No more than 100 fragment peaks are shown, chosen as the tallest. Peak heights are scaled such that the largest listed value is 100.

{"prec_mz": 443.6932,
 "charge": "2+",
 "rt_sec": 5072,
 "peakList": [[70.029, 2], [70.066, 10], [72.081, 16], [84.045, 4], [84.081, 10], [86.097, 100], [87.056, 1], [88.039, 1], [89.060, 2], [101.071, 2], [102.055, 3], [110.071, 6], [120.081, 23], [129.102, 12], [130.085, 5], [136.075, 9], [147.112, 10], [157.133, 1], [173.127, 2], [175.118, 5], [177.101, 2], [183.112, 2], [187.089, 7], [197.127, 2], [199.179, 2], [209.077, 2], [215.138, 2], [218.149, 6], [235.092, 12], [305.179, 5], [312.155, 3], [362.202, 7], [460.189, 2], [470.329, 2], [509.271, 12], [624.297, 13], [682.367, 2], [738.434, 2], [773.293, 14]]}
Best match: IC(+45.99)DFGSAK - 75% or LC(+45.99)DFGSAK - 20%
I/L variants: identical fragment masses.
Neutral mass: 885.372 Da
What each peak is (first sequence):
Imm-K-NH3 84.081
Imm-L/I 86.097
Imm-D 88.039
Imm-F 120.081
y_1-H2O 129.102
y_1-NH3 130.085
y_1 147.112
y_2 218.149
a_2 235.092
y_3 305.179
y_4 362.202
y_5 509.271
y_6 624.297
y_7 773.293

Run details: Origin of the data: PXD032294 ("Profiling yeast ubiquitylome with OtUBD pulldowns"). Material from Saccharomyces cerevisiae was analysed. The sample: material: whole cell lysate, affinity pulldown eluate; medium: YPD; time: mid-exponential phase. Cleavage enzyme: trypsin. Mass spectrometer: Q Exactive.